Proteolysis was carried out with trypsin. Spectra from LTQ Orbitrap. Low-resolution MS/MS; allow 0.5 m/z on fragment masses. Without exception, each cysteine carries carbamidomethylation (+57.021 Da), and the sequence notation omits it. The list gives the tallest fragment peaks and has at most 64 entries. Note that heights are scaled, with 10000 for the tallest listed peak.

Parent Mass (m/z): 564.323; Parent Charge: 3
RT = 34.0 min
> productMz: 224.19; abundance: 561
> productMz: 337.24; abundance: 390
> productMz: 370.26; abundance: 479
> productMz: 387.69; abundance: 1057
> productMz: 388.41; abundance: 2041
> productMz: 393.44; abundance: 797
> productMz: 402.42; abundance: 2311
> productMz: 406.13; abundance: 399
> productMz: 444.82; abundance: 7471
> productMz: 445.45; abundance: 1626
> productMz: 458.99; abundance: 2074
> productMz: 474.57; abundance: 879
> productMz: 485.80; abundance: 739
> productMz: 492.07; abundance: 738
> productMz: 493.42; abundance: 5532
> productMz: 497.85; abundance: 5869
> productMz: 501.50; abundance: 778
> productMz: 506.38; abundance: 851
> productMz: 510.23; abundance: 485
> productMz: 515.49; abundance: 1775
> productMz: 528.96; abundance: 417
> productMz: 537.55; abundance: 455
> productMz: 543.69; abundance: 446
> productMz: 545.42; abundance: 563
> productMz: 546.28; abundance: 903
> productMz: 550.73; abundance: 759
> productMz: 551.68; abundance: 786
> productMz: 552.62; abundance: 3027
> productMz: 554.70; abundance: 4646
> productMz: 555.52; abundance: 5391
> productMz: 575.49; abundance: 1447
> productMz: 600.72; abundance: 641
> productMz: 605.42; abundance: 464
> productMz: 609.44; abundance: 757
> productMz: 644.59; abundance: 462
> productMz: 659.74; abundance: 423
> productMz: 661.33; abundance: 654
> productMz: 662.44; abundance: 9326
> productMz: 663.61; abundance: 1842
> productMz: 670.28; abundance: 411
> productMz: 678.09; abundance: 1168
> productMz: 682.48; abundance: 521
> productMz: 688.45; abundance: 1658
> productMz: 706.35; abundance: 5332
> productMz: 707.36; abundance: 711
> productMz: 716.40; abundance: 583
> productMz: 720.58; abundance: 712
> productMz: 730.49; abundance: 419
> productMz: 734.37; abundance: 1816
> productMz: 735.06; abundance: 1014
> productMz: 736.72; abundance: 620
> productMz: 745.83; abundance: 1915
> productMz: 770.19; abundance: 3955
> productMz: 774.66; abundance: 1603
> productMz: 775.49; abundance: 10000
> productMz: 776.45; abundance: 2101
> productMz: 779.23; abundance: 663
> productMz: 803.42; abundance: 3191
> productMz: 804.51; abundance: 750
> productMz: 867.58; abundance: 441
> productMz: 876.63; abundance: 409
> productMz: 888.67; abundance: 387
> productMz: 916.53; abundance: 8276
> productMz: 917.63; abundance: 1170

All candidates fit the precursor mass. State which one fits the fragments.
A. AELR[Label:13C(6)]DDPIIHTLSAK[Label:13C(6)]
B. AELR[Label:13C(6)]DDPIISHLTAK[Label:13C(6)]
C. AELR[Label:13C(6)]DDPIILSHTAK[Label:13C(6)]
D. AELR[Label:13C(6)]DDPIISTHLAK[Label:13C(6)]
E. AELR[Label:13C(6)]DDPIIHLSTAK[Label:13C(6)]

D, that is, AELR[Label:13C(6)]DDPIISTHLAK[Label:13C(6)]. b and y ions with a match: 17 for A, 18 for B, 17 for C, 22 for D and 17 for E.

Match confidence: near certain
Identified fragments: 224.19 = y2+, 337.24 = y3+, 575.49 = y5+, 662.44 = y6+, 775.49 = y7+, 388.41 = y7++, 888.67 = y8+, 444.82 = y8++, 493.42 = y9++, 745.83 = y13++, 497.85 = y13+++, 706.35 = b6+, 803.42 = b7+, 402.42 = b7++, 916.53 = b8+, 458.99 = b8++, 515.49 = b9++, 609.44 = b11++, 678.09 = b12++, 734.37 = b13++, 770.19 = b14++, 688.45 = b6-H2O+, 506.38 = b9-H2O++, 663.61 = y6+ 13C, 707.36 = b6+ 13C, 776.45 = y7+ 13C, 804.51 = b7+ 13C, 917.63 = b8+ 13C